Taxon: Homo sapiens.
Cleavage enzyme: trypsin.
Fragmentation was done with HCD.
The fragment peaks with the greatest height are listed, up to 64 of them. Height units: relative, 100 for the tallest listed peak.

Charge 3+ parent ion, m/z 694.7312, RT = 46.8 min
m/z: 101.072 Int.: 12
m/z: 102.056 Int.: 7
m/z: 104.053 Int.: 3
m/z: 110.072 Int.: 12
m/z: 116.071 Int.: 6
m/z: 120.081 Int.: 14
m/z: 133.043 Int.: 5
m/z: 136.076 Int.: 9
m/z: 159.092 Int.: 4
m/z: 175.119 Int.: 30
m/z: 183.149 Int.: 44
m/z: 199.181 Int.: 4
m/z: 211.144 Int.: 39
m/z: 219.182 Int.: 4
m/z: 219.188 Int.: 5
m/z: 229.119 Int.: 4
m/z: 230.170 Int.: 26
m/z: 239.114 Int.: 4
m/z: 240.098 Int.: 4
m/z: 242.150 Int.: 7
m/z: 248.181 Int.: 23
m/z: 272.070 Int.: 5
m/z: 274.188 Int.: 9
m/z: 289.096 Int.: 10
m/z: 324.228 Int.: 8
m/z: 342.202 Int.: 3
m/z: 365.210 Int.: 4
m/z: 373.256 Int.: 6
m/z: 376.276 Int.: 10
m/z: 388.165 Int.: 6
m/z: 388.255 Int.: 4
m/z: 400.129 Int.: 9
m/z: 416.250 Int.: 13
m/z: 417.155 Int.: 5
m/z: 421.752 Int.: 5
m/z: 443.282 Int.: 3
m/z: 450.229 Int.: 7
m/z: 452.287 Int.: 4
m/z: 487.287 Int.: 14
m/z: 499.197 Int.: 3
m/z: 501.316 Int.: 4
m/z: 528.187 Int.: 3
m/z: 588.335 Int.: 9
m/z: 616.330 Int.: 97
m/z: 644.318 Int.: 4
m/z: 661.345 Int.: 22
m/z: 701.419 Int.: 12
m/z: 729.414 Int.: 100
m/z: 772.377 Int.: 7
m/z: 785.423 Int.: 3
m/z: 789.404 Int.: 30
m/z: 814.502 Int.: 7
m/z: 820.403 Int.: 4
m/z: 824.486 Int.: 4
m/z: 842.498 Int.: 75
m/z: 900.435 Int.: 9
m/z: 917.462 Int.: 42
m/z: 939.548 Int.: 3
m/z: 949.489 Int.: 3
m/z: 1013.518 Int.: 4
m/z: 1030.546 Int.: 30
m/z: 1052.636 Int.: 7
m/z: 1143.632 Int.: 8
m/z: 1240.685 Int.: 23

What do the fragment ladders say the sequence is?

With a charge of 3+, the precursor at m/z 694.7312 amounts to 2081.172 Da as a neutral molecule.

y ions read from the C-terminal end; the starting point is water plus a proton (19.018):
y1 175.119: +156.101 = R
y2 274.188: +99.069 = V
y3 373.256: +99.068 = V
y4 501.316: +128.060 = Q
y5 661.345: +160.029 = C(+57.02)
y6 789.404: +128.059 = Q
y7 917.462: +128.058 = Q
y8 1030.546: +113.084 = L/I
y9 1143.632: +113.086 = L/I
y10 1240.685: +97.053 = P
Subtract the last y ion from the whole peptide (MH+): 841.49 = a gap (residues unknown)

Reading from the N-terminal end, the b series starts at a proton (1.007):
b1 416.250: +415.243 = W with the terminal +229.16
b2 487.287: +71.037 = A
b3 616.330: +129.043 = E
b4 729.414: +113.084 = L/I
b5 842.498: +113.084 = L/I
b6 939.548: +97.050 = P
b7 1052.636: +113.088 = L/I

The match is the peptide [TMT6plex]-WAELLPLLQQC[Carbamidomethyl]QVVR. Its calculated mass is 2081.166 Da. Note that the steps do not separate L from I.

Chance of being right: 99%
Explained peaks: 101.072 [imm. Q]; 102.056 [imm. E]; 133.043 [imm. C(cam)]; 159.092 [imm. W]; 175.119 [y1]; 183.149 [LP-CO internal]; 211.144 [LP internal]; 230.170 [tag ion]; 242.150 [LQ internal]; 274.188 [y2]; 289.096 [QC[Carbamidomethyl] internal]; 324.228 [LLP internal]; 373.256 [y3]; 388.165 [C[Carbamidomethyl]QV internal]; 388.255 [a1]; 416.250 [b1]; 417.155 [QQC[Carbamidomethyl] internal]; 452.287 [PLLQ internal]; 487.287 [b2]; 501.316 [y4]; 588.335 [a3]; 616.330 [b3]; 644.318 [y5-NH3]; 661.345 [y5]; 701.419 [a4]; 729.414 [b4]; 772.377 [y6-NH3]; 789.404 [y6]; 814.502 [a5]; 824.486 [b5-H2O]; 842.498 [b5]; 900.435 [y7-NH3]; 917.462 [y7]; 939.548 [b6]; 1013.518 [y8-NH3]; 1030.546 [y8]; 1052.636 [b7]; 1143.632 [y9]; 1240.685 [y10]